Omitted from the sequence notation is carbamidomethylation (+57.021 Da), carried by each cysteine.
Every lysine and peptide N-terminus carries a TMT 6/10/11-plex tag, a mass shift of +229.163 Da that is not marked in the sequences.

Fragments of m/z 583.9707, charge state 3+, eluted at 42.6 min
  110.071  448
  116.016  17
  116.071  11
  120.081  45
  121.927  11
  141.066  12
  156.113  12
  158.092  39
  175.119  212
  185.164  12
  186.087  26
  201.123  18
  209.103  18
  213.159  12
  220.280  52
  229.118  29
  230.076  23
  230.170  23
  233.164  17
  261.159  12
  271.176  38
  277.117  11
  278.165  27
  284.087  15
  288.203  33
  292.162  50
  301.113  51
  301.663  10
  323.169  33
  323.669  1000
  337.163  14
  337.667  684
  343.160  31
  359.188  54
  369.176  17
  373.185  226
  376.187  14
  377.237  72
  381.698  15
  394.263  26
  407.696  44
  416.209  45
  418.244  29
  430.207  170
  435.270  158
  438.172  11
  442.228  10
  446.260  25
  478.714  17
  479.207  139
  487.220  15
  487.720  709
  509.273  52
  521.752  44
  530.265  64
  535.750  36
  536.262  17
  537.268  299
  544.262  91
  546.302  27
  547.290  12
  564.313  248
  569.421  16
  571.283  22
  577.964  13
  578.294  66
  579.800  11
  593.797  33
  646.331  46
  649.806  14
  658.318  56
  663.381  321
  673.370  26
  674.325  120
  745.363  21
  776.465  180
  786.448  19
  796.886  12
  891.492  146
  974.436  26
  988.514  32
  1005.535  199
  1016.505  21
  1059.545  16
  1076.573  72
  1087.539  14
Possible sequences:
1) FCHANDLVEFIR	firm, 99%
Calculated mass: 1748.8871 Da | Matched intensity: 76% | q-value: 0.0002 | Protein match: Methylenetetrahydrofolate reductase (metF, A0A6P1ZMM6) | Protein positions: 124-135 | Observed mass: 1748.890 Da | Order taken from the database: none
Annotated peaks: 110.07 is imm H; 120.08 is imm F; 158.09 is y1-NH3; 175.12 is y1; 185.16 is internal-LV-CO; 186.09 is internal-AN; 201.12 is internal-DL-CO; 209.10 is internal-HA; 213.16 is internal-LV; 229.12 is internal-DL; 230.08 is internal-ND; 230.17 is intact tag; 233.16 is internal-FI-CO; 261.16 is internal-FI; 271.18 is y2-NH3; 277.12 is internal-EF; 288.20 is y2; 301.11 is internal-AND; 337.67 is b3++; 343.16 is internal-NDL; 373.19 is b4++; 376.19 is internal-VEF; 377.24 is b1; 418.24 is y3-NH3; 430.21 is b5++; 435.27 is y3; 438.17 is internal-HAND; 442.23 is internal-NDLV; 478.71 is b6-H2O++; 479.21 is b6-NH3++; 487.72 is b6++; 509.27 is a2; 535.75 is b7-NH3++; 537.27 is b2; 544.26 is b7++; 546.30 is y4-H2O; 547.29 is y4-NH3; 564.31 is y4; 577.96 is p-H2O+++; 578.29 is p-NH3+++; 593.80 is b8++; 646.33 is a3; 649.81 is b9-NH3++; 658.32 is b9++; 663.38 is y5; 674.33 is b3; 745.36 is b4; 776.47 is y6; 891.49 is y7; 974.44 is b6; 988.51 is y8-NH3; 1005.54 is y8; 1059.55 is y9-NH3; 1076.57 is y9

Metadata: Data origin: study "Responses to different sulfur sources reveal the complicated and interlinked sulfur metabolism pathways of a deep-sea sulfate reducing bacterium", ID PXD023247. Sample source (organism): Oceanidesulfovibrio marinus. Sample details: run type: fraction series; strain: CS1; material: cells. Proteolytic enzyme: trypsin. The instrument in this experiment was Q Exactive Plus; ions were fragmented by HCD.